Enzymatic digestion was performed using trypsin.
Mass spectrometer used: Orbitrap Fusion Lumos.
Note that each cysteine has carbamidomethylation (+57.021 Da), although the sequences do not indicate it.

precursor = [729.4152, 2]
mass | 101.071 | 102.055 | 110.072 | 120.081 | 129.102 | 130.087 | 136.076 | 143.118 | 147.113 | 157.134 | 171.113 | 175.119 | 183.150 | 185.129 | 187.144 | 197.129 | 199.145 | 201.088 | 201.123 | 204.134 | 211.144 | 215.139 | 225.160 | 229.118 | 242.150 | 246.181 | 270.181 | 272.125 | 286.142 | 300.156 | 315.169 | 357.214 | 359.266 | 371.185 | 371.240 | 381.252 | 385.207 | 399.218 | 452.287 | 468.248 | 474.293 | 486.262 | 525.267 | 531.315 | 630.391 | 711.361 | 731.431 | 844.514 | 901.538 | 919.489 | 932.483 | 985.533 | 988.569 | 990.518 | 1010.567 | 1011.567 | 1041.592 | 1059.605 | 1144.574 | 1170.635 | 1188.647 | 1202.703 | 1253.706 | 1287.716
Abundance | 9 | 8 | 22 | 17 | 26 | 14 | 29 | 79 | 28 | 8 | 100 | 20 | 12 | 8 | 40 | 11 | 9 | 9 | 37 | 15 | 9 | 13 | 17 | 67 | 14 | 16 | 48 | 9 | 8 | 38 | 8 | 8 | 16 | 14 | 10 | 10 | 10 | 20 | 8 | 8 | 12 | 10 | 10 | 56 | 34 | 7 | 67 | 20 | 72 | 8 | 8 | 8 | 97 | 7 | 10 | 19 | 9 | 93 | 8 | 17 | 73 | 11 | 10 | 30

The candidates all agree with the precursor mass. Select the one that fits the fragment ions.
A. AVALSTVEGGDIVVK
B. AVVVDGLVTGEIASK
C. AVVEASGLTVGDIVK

C: AVVEASGLTVGDIVK. Number of matched b and y ions: 6 for A, 5 for B and 14 for C.

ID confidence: almost certain, 99%
Peaks accounted for: 171.11 [b2]; 988.57 [y10]; 1059.61 [y11]; 143.12 [a2]; 1188.65 [y12]; 901.54 [y9]; 229.12 [internal VE]; 731.43 [y7]; 531.32 [y5]; 270.18 [b3]; 187.14 [internal LT-CO]; 300.16 [internal VEA]; 201.12 [internal TV]; 1287.72 [y13]; 147.11 [y1]; 129.10 [y1-H2O]; 844.51 [y8]; 1170.64 [y12-H2O]; 359.27 [y3]; 246.18 [y2]; 130.09 [y1-NH3]; 215.14 [internal LT]; 474.29 [y4]; 197.13 [internal LT-H2O]; 385.21 [internal VGDI]; 272.13 [internal VGD]; 199.15 [internal VV]; 201.09 [internal EA]; 1041.59 [y11-H2O]; 357.21 [y7-H2O++]; 102.06 [immonium E]; 286.14 [internal GDI]